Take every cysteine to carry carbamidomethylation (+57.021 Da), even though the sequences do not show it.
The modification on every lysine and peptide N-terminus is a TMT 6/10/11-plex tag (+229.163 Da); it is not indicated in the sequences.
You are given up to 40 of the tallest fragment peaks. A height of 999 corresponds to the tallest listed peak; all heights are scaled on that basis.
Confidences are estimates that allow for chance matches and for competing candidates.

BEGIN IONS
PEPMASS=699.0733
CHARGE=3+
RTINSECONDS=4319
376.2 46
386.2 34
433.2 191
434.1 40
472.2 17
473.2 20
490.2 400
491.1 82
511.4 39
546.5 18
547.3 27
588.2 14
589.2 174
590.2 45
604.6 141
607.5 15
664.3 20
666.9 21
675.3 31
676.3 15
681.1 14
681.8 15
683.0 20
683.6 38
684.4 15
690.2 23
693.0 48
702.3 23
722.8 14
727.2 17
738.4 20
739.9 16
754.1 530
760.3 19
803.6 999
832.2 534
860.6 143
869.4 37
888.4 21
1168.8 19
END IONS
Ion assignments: 376.2 = y1 +K | 433.2 = y2 +G | 490.2 = y3 +G | 589.2 = y4 +V | 702.3 = y5 +L | 888.4 = y6 +W | 511.4 = b8^2 | 604.6 = b10^2 +AD | 754.1 = b12^2 +WL | 803.6 = b13^2 +V | 832.2 = b14^2 +G | 860.6 = b15^2 +G | 693.0 = parent-H2O^3 | 434.1 = y2 isotope | 491.1 = y3 isotope | 590.2 = y4 isotope
Assignment: SHQGVVIAADWLVGGK (secure)
Molecular formula: C90[13C]8H157N23[15N]2O25
Error: -0.5 ppm
Cleavages seen: 7 of 15
Taxon: Mus musculus
Precursor neutral mass: 2094.198 Da
Order not fixed by the main ion series: S1-A8, A9-D10

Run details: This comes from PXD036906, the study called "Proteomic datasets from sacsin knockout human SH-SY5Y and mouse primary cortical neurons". Derived from Mus musculus. Protease: trypsin. Fragmentation was done with CID. Expect fragment mass errors of up to 0.5 m/z.